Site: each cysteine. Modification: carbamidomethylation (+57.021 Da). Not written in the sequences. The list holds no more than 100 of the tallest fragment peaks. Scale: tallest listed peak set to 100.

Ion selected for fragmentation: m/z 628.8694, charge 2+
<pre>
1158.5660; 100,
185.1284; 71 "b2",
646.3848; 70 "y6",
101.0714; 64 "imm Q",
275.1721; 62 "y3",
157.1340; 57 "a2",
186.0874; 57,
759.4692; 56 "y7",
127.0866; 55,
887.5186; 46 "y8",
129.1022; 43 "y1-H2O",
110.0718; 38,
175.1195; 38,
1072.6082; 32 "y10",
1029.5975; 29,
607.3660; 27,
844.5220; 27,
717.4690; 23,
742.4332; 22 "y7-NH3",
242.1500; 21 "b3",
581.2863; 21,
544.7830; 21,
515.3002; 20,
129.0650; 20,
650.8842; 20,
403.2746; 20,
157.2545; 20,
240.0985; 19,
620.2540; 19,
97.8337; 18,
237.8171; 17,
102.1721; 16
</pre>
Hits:
1. LAGQQLSIK[Carbamyl]GAK 90%
Modifications: carbamylation on K9 | Mass error: -0.5 ppm | Share of listed intensity explained: 46% | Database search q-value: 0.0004 | Protein: Large ribosomal subunit protein uL6 (rplF, Q9HWF0) | Protein's organism: Pseudomonas aeruginosa | Precursor neutral mass: 1255.724 Da | Order taken from the database: L1-A2, S7-K9, G10-K12

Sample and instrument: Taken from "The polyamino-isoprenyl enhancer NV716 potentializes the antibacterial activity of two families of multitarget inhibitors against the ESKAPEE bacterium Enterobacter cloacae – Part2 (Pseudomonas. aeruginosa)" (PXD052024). Sample: Pseudomonas aeruginosa BWHPSA046. Lysate (1 mg/mL) incubated with CyC32yne 200 µM or DMSO overnight; click reaction with desthiobiotin-PEG3-azide; acetone precipitation; streptavidin enrichment; in-gel trypsin digestion; nanoLC-MS/MS on Q Exactive Plus (HCD). Experimental condition: strain: PAO1; material: total cell lysate; extract: streptavidin enrichment of desthiobiotin-clicked proteins. The proteins were cleaved with trypsin. The instrument in this experiment was Q Exactive Plus. Fragment peaks have been charge-reduced to 1+ wherever their charge could be determined.